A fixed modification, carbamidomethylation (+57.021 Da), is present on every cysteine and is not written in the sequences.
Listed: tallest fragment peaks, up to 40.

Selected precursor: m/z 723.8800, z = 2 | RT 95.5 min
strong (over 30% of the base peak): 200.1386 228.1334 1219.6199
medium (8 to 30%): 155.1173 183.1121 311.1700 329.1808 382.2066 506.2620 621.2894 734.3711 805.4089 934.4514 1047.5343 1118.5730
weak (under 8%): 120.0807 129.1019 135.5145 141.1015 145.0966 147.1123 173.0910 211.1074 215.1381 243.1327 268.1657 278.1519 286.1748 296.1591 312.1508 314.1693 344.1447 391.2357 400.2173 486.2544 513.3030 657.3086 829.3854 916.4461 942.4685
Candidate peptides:
- NITALEALDDLMK	99%
PTMs: none | Precursor mass error: +1.3 ppm | Explained intensity: 92% | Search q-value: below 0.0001
Matched peaks:
147.1123  y1+
278.1519  y2+
391.2357  y3+
506.2620  y4+
621.2894  y5+
734.3711  y6+
805.4089  y7+
934.4514  y8+
1047.5343  y9+
1118.5730  y10+
1219.6199  y11+
228.1334  b2+
329.1808  b3+
400.2173  b4+
513.3030  b5+
129.1019  y1-H2O+
916.4461  y8-H2O+
211.1074  b2-NH3+
311.1700  b3-H2O+
312.1508  b3-NH3+
382.2066  b4-H2O+
200.1386  a2+
145.0966  int(TA-CO)
173.0910  int(TA)
215.1381  int(IT)
243.1327  int(LE)
268.1657  int(ITA-H2O)
286.1748  int(ITA)
296.1591  int(ALE-H2O)
314.1693  int(ALE)
344.1447  int(LDD)

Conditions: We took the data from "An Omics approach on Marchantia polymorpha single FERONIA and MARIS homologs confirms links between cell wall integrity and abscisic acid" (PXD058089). The sample was taken from Marchantia polymorpha. Sample conditions: run type: fraction series; material: thallus with rhizoids; pooled conditions: Tak-1, Tak-2, Mpfer-1, Mpmri-1; extract: strong cation exchange fractionation; fraction: SCX fraction 8. For digestion, trypsin was used. Instrument: Q Exactive Plus (fragmentation by HCD).